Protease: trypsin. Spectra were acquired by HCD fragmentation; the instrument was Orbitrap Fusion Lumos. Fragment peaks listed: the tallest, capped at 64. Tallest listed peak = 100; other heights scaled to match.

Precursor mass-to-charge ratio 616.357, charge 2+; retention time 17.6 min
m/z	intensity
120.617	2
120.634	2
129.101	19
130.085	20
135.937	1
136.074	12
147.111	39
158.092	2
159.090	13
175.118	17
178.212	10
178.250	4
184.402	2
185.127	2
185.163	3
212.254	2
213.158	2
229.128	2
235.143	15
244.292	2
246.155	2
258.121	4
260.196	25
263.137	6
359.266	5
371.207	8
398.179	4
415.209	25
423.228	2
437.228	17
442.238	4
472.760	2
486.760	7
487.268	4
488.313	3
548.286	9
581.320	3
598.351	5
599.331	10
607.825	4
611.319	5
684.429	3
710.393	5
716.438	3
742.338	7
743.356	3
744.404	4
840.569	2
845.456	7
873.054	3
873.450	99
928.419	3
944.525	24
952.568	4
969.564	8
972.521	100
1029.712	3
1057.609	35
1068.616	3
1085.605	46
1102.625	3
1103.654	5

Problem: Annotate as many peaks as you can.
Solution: 147.11 = y1; 260.20 = y2; 359.27 = y3; 488.31 = y4; 684.43 = y6; 969.56 = y8; 263.14 = b2; 548.29 = b4; 744.40 = b6; 873.45 = b7; 437.23 = b7 2+; 972.52 = b8; 486.76 = b8 2+; 1085.61 = b9; 129.10 = y1-H2O; 130.09 = y1-NH3; 235.14 = a2; 845.46 = a7; 944.53 = a8; 1057.61 = a9; 213.16 = int(VI); 136.07 = Y immonium

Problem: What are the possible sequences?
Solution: YVERPVEVIK (confidence 99%)

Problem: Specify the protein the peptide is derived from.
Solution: Uncharacterized protein (I4F81_002567, A0ACC3BPY5, Pyropia yezoensis), residues 173 to 182.

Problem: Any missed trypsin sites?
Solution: Missed sites: 0.